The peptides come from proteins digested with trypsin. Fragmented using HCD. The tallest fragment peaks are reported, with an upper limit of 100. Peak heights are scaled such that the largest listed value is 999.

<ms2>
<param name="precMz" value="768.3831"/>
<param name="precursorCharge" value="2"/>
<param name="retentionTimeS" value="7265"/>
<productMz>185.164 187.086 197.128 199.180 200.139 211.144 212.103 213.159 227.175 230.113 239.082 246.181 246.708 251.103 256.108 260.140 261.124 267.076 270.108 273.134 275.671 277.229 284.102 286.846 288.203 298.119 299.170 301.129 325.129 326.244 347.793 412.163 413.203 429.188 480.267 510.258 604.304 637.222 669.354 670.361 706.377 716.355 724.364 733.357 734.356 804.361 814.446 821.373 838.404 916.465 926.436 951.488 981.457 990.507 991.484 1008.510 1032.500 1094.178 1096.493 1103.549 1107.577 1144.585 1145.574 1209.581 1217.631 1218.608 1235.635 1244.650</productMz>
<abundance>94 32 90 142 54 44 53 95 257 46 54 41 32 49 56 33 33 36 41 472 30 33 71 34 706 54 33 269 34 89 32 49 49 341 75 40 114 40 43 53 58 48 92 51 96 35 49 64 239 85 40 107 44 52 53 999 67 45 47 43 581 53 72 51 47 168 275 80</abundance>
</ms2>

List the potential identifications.
NWQVGLNTGYDLR (99%)

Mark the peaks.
[(1008.51, "y9"), (288.20, "y2"), (1107.58, "y10"), (273.13, "a2"), (429.19, "b3"), (1235.64, "y11"), (301.13, "b2"), (838.40, "y7"), (1218.61, "y11-NH3"), (951.49, "y8"), (724.36, "y6"), (284.10, "b2-NH3"), (821.37, "y7-NH3"), (991.48, "y9-NH3"), (990.51, "y9-H2O"), (412.16, "b3-NH3"), (1217.63, "y11-H2O")]

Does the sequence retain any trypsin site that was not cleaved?
None were missed.

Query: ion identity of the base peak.
At m/z 1008.510: y9, corresponding to the last 9 residues (GLNTGYDLR), charge 1+.

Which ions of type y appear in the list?
y2, y6, y7, y8, y9, y10 and y11.